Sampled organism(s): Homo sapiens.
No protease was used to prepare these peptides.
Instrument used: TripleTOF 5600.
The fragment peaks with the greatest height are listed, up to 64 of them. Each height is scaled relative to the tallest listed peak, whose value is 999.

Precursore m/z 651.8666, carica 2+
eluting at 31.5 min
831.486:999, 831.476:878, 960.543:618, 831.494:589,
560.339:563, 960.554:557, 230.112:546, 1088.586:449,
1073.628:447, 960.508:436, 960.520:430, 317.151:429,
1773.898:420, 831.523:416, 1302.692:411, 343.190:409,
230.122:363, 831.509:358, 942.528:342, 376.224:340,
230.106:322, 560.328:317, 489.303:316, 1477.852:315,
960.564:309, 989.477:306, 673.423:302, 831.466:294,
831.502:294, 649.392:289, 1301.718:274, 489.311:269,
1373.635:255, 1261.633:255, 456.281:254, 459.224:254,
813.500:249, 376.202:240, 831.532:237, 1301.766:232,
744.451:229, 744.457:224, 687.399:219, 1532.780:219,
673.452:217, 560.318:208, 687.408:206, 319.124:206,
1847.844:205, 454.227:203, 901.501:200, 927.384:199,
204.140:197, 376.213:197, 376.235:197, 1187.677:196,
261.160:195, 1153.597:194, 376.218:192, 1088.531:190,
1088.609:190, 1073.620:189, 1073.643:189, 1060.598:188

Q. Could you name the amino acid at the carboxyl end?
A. Lysine, symbol K.

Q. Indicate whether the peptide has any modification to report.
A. No, there is none to report.

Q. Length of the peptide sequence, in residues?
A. Peptide length = 14 residues.

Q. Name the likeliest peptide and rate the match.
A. TGALESAIAIATGK
Estimated confidence: 0.99

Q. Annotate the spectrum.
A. [(376.22, "y4"), (489.30, "y5"), (560.34, "y6"), (673.42, "y7"), (744.46, "y8"), (831.49, "y9"), (960.54, "y10"), (1073.62, "y11"), (230.11, "b3"), (942.53, "y10-H2O"), (454.23, "b5-H2O")]

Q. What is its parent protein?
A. Pro-cathepsin H (CTSH, P09668), residues 147 to 160.

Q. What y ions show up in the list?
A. y4, y5, y6, y7, y8, y9, y10 and y11.

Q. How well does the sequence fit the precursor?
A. The mass error is -0.3 ppm, as the calculated m/z is 651.8668.